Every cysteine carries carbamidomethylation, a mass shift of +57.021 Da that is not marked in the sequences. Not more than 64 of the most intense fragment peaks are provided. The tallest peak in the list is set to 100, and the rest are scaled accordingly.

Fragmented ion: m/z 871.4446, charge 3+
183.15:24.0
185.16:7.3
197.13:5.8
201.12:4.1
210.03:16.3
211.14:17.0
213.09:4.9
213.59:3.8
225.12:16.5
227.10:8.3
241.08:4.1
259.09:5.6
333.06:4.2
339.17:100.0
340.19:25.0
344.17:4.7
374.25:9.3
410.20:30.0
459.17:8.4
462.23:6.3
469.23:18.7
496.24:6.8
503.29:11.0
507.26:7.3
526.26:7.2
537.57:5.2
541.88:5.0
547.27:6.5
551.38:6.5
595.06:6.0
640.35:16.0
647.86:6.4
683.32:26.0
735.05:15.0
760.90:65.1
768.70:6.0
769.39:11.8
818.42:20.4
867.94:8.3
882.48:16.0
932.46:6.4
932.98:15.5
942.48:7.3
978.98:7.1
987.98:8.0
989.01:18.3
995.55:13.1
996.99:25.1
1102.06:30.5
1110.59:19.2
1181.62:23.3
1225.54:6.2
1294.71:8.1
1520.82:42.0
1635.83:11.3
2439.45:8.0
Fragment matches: 374.25 y3 +KAR; 503.29 y4 +E; 640.35 y5 +H; 769.39 y6 +E; 882.48 y7 +I; 995.55 y8 +I; 1110.59 y9 +D; 1181.62 y10 +A; 1294.71 y11 +I; 647.86 y11^2+; 1520.82 y13 +PE; 760.90 y13^2+; 1635.83 y14 +D; 818.42 y14^2+; 867.94 y15^2+ +V; 932.46 y16^2+ +E; 996.99 y17^2+ +E; 1102.06 y19^2+ +PL; 225.12 b2 +(pyro)-QL; 339.17 b3 +N; 410.20 b4 +A; 507.26 b5 +P; 987.98 y17-18^2+; 197.13 a2; 183.15 internal PL-28; 211.14 internal PL; 213.09 internal DP; 227.10 internal PE; 241.08 internal EE-18; 259.09 internal EE; 340.19 internal PLE; 469.23 internal PLEE
Call: (pyro)-QLNAPLEEVDPEIADIIEHEKAR (prob. 0.99)
Modifications: cyclisation to pyroglutamate on the N-terminus | Monoisotopic mass: 2611.3130 Da | Precursor error: -0.4 ppm | Share of listed intensity explained: 75% | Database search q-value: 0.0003 | Precursor neutral mass: 2611.312 Da | Residues the ladder does not order: Q1-L2, P11-E12, K21-R23

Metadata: Sampled organism(s): Arabidopsis thaliana. Proteolysis: trypsin. The instrument in this experiment was Q Exactive; ions were fragmented by HCD.